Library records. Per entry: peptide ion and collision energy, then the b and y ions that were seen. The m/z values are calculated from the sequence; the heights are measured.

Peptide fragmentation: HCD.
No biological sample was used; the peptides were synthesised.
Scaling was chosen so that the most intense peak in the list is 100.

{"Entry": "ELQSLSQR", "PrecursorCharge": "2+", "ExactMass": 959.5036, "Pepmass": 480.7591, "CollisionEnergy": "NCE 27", "mz": [175.119, 243.134, 252.150, 303.178, 359.696, 371.193, 390.210, 416.238, 458.225, 503.294, 590.326, 718.384], "rel": [8, 11, 1, 11, 11, 5, 70, 2, 1, 27, 100, 52], "label": ["y1+", "b2+", "y4++", "y2+", "y6++", "b3+", "y3+", "y7++", "b4+", "y4+", "y5+", "y6+"]}

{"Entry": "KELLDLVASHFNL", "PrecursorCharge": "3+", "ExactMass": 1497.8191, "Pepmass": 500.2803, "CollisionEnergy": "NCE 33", "mz": [132.102, 246.145, 258.145, 300.174, 344.674, 371.229, 393.213, 394.208, 484.313, 530.272, 553.814, 599.340, 617.304, 627.348, 684.370, 685.869, 688.341, 712.424, 787.410, 811.492, 882.529, 969.562], "rel": [21, 3, 9, 2, 2, 15, 4, 4, 18, 15, 11, 90, 17, 7, 11, 4, 72, 100, 13, 10, 2, 4], "label": ["y1+", "y2+", "b2+", "b5++", "y6++", "b3+", "y3+", "y7++", "b4+", "y4+", "b10++", "b5+", "y5+", "b11++", "b12++", "y12++", "y6+", "b6+", "y7+", "b7+", "b8+", "b9+"]}

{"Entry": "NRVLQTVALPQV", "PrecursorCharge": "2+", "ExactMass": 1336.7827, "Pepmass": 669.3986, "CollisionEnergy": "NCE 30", "mz": [246.145, 343.198, 406.243, 441.761, 456.282, 483.304, 611.362, 712.410, 811.478, 882.516, 995.600], "rel": [7, 100, 5, 8, 6, 1, 4, 3, 9, 25, 95], "label": ["y2+", "y3+", "b7++", "b8++", "y4+", "b4+", "b5+", "b6+", "b7+", "b8+", "b9+"]}